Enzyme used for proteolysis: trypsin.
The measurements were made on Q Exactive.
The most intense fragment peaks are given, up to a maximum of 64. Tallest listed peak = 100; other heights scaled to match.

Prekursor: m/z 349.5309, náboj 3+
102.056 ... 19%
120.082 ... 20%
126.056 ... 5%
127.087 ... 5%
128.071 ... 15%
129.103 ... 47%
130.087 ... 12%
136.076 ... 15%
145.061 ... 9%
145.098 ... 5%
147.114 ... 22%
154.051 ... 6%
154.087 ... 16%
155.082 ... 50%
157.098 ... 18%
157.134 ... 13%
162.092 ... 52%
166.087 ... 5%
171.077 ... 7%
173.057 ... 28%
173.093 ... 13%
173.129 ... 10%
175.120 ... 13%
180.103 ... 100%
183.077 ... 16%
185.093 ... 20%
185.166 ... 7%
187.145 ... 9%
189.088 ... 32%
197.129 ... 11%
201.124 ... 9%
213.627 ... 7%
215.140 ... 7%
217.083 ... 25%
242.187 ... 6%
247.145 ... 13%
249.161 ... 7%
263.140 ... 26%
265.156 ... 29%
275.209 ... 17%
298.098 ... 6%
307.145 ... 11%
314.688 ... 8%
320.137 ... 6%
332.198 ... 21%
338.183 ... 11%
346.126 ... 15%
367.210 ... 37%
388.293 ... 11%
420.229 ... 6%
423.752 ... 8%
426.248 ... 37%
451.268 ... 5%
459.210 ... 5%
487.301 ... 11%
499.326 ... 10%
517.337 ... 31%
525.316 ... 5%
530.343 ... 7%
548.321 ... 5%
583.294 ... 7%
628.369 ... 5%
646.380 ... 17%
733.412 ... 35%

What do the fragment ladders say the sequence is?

For the precursor at m/z 349.5309 in charge state 3+, the neutral mass is 1045.571 Da.

y ions: C-terminus first, starting mass water plus a proton (19.018):
y1 147.114: +128.096 = K
y2 275.209: +128.095 = K
y3 388.293: +113.084 = L/I
y4 517.337: +129.044 = E
y5 646.380: +129.043 = E
y6 733.412: +87.032 = S
End of the y ladder to MH+: 313.17 = a stretch that the mass alone does not identify

Putting the steps together: [313.17 Da]SEELKK. This is not a full sequence. Leu and Ile weigh the same, so both are written L.

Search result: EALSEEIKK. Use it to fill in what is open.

- EAL: calculated 313.164, observed 313.17
Whole peptide: calculated 1045.566 Da, measured 1045.571.

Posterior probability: 99%
Fragment annotation:
m/z 147.114: y1
m/z 275.209: y2
m/z 388.293: y3
m/z 517.337: y4
m/z 646.380: y5
m/z 733.412: y6
m/z 367.210: y6^2
m/z 423.752: y7^2
m/z 129.103: y1-H2O
m/z 130.087: y1-NH3
m/z 499.326: y4-H2O
m/z 628.369: y5-H2O
m/z 314.688: y5-H2O^2
m/z 183.077: b2-H2O
m/z 102.056: a1
m/z 173.093: a2
m/z 346.126: internal SEE
m/z 459.210: internal LSEE